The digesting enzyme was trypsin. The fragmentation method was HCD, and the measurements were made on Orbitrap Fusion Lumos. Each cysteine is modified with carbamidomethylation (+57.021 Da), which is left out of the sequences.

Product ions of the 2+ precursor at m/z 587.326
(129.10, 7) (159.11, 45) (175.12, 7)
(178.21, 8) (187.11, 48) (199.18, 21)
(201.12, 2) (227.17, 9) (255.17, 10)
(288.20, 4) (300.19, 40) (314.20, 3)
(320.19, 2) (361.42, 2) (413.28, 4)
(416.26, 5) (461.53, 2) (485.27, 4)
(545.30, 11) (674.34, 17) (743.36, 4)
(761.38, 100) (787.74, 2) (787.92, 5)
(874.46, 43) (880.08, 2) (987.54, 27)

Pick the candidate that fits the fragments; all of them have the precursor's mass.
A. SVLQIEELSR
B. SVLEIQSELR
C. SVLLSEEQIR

SVLLSEEQIR, listed as C.

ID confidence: confident, 99%
Assignments:
ion	m/z
y6	761.38
b2	187.11
a2	159.11
y7	874.46
b3	300.19
y8	987.54
internal-LL-CO	199.18
y5	674.34
y4	545.30
internal-LL	227.17
y1	175.12
y3	416.26
y2	288.20
y8-H2O 2+	485.27
b4	413.28
y6-H2O	743.36
internal-LLS	314.20
internal-LS	201.12